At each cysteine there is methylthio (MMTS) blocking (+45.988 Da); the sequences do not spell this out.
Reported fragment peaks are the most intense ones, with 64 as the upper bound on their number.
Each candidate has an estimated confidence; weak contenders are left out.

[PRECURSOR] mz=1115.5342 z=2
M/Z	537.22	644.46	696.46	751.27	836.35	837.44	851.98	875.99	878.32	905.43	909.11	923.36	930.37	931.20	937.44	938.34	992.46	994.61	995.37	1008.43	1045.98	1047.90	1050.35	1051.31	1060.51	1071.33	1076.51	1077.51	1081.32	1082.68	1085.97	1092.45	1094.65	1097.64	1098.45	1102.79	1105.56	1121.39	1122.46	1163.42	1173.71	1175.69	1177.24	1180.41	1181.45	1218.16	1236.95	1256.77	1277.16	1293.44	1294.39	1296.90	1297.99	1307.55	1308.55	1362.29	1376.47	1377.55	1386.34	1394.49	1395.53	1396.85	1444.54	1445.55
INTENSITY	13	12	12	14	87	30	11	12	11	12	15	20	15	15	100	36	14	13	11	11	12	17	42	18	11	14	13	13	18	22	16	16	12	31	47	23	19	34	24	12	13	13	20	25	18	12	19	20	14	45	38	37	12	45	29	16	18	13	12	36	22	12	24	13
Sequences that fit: {"LQEDVNSHWAITPAMAQYR": 0.99}
PTMs: none; Calculated monoisotopic mass: 2229.0637 Da; Precursor mass error: -4.4 ppm; Share of listed intensity explained: 53%; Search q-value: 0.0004; Order taken from the database: L1-E3, D4-S7, P13-M15, A16-R19
Annotated peaks: 537.22 is y4, 836.35 is y7, 837.44 is y7 iso1, 923.36 is b8, 930.37 is y16²⁺, 937.44 is y8, 938.34 is y8 iso1, 1050.35 is y9, 1051.31 is y9 iso1, 1121.39 is y10, 1122.46 is y10 iso1, 1163.42 is b10-NH3, 1180.41 is b10, 1181.45 is b10 iso1, 1293.44 is b11, 1294.39 is b11 iso1, 1307.55 is y11, 1308.55 is y11 iso1, 1376.47 is b12-H2O, 1394.49 is b12, 1395.53 is b12 iso1, 1444.54 is y12, 1445.55 is y12 iso1

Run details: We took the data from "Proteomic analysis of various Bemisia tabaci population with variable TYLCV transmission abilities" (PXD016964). The sample was taken from Bemisia tabaci. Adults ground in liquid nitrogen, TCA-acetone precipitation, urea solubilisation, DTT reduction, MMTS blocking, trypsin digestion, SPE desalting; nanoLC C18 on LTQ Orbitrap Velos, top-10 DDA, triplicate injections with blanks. The sample: material: whole adult insects; medium: cotton seedlings. The digestion used trypsin. Acquired on LTQ Orbitrap Velos. Low-resolution MS/MS; allow 0.5 m/z on fragment masses.